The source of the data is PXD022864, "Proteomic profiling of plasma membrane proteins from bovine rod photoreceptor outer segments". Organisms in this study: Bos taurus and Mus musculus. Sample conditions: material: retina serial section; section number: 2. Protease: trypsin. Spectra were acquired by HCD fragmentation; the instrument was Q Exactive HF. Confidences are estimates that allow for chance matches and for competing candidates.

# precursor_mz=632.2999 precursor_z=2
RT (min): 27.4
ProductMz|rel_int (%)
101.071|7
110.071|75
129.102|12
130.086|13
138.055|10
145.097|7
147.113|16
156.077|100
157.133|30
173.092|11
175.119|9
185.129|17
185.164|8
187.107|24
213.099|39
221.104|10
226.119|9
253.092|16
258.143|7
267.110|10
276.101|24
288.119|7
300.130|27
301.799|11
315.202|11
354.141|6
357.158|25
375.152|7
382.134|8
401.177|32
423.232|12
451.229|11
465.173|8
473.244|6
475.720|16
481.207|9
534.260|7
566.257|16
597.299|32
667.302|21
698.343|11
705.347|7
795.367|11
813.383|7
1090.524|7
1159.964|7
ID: ALEHDTPVTSGH 99%
Modified residues: none
Formula: C53H82N16O20
Calculated monoisotopic mass: 1262.5891 Da
Precursor error: -3.1 ppm
Intensity explained: 64%
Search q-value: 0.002
Source protein: Phospholipid-transporting ATPase IB (Atp8a2, P98200)
Position in protein: 942-953
Neutral mass: 1262.585 Da
Specificity: one end was not made by the enzyme
Residues whose order the peaks leave open: A1-L2, P7-V8
Peak labels: {"y(1)": 156.077, "immonium H": 110.071, "y(2)": 213.099, "y(6)": 597.299, "y(4)": 401.177, "a(2)": 157.133, "y(3)": 300.130, "b(6)": 667.302, "b(2)": 185.129, "internal HD": 253.092, "y(9)++": 475.720, "b(5)": 566.257, "a(4)": 423.232, "b(4)": 451.229, "y(7)": 698.343, "y(8)-H2O": 795.367, "internal EH": 267.110, "internal EHD": 382.134, "b(11)-H2O": 1090.524, "internal HDT": 354.141}